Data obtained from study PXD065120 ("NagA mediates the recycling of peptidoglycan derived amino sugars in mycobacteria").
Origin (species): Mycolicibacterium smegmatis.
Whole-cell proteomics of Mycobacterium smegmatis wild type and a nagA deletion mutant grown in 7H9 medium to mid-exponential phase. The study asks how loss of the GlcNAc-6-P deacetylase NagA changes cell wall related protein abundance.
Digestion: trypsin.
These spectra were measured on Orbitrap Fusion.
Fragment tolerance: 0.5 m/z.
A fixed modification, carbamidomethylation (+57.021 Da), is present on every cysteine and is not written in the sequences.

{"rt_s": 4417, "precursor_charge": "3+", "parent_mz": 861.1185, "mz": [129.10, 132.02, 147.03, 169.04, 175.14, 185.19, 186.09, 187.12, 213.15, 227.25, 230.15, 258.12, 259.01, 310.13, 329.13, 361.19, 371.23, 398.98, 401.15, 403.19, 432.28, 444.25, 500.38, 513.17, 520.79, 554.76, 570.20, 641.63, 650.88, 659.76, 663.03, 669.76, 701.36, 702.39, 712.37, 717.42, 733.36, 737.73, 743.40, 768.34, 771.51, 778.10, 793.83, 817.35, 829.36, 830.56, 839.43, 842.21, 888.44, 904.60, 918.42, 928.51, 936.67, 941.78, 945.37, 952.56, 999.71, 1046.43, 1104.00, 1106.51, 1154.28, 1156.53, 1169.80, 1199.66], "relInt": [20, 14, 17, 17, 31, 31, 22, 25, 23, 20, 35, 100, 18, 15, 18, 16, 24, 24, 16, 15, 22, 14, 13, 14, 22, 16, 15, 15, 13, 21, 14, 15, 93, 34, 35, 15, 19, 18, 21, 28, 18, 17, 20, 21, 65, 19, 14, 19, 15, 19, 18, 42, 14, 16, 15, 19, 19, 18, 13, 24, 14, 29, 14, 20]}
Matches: {"AWITEELKANPETVAVQPWDRK": "fairly confident"}
Mods: none
Molecular formula: C117H181N31O35
Bond coverage: 9 of 21
Protein match: 3-hydroxyacyl-CoA dehydrogenase (MSMEG_5720, A0R465)
Residues: 203-224
Neutral mass: 2580.334 Da
Fragment matches: 258.12 = b2, 701.36 = y5, 829.36 = y6, 928.51 = y7, 230.15 = a2, 712.37 = b6-H2O, 702.39 = y5 M+1, 1156.53 = b10, 371.23 = b3, 129.10 = y1-H2O, 1199.66 = y10, 733.36 = b13-H2O²⁺, 147.03 = y1, 500.38 = y8²⁺